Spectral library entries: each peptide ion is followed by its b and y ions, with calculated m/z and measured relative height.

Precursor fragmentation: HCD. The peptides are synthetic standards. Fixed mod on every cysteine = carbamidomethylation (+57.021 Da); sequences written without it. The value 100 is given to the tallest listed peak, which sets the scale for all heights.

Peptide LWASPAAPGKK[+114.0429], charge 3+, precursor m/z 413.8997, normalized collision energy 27
131.081	1	y1²⁺
272.166	67	y4²⁺
300.171	19	b2
307.685	4	y5²⁺
371.208	6	b3
389.251	7	y2
391.730	32	y7²⁺
435.246	3	y8²⁺
446.272	15	y3
458.240	15	b4
543.325	100	y4
555.293	9	b5
563.804	3	y10²⁺
614.362	15	y5
626.330	26	b6
685.399	7	y6
697.367	5	b7
782.452	7	y7
869.484	3	y8

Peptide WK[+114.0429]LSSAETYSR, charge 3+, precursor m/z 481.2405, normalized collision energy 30
175.119	18	y1
213.111	5	y3²⁺
262.151	36	y2
263.635	7	y4²⁺
315.174	1	b4²⁺
394.208	2	b6²⁺
425.214	63	y3
429.224	8	b2
509.254	3	b8²⁺
526.262	100	y4
542.309	9	b3
628.318	2	y10²⁺
629.341	7	b4
655.305	54	y5
716.373	14	b5
726.342	10	y6
787.410	20	b6
813.374	5	y7
900.406	4	y8
916.452	7	b7

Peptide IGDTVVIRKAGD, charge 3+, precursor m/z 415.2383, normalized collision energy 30
134.045	10	y1
171.113	7	b2
191.066	3	y2
286.140	2	b3
379.730	14	y7²⁺
390.198	6	y4
429.264	15	y8²⁺
479.788	33	y9²⁺
537.301	18	y10²⁺
546.299	11	y5
565.812	100	y11²⁺
659.383	32	y6
758.452	59	y7
857.520	18	y8
958.568	5	y9